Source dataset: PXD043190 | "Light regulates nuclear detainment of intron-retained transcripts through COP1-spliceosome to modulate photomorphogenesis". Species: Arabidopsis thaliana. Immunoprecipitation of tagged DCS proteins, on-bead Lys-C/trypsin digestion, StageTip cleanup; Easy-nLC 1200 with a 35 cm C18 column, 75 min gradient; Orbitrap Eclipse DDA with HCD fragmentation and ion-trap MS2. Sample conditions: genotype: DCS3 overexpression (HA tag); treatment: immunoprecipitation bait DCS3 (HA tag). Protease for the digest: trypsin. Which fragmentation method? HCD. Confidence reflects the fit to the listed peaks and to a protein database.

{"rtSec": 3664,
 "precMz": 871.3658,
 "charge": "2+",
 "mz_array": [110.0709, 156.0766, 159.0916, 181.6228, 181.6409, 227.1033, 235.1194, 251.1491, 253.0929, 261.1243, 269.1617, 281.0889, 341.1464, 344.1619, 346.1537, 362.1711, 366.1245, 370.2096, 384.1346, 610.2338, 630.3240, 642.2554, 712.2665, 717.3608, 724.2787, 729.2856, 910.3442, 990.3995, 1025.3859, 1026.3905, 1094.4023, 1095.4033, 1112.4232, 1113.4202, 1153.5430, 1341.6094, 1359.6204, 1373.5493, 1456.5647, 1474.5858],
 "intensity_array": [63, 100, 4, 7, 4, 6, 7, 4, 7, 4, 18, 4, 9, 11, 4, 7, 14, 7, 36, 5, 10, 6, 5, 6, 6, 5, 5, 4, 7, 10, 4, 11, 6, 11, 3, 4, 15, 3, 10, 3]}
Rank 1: MDHPENWDSPYTLH - 0.99
Chemical formula: C77H104N20O25S | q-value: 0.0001 | Protein match: Geranylgeranyl diphosphate reductase, chloroplastic (CHLP, Q9CA67) | Organism: Arabidopsis thaliana | Peptide ends: one end was not made by the enzyme | Stretches of unproven order: M1-H3, P4-E5, P10-Y11
Explained peaks: y1 = 156.0766, y2 = 269.1617, y3 = 370.2096, y5 = 630.3240, y6 = 717.3608, b3 = 384.1346, b5 = 610.2338, b6 = 724.2787, b7 = 910.3442, b8 = 1025.3859, b9 = 1112.4232, y2-H2O = 251.1491, b3-H2O = 366.1245, b9-H2O = 1094.4023, b9-NH3 = 1095.4033, b12-NH3 = 1456.5647, internal PE = 227.1033, internal HP = 235.1194, internal DH = 253.0929, internal PY = 261.1243, internal PEN = 341.1464, internal PYT-H2O = 344.1619, internal PYT = 362.1711, internal PENWD = 642.2554, internal PENWDS = 729.2856, immonium H = 110.0709, immonium W = 159.0916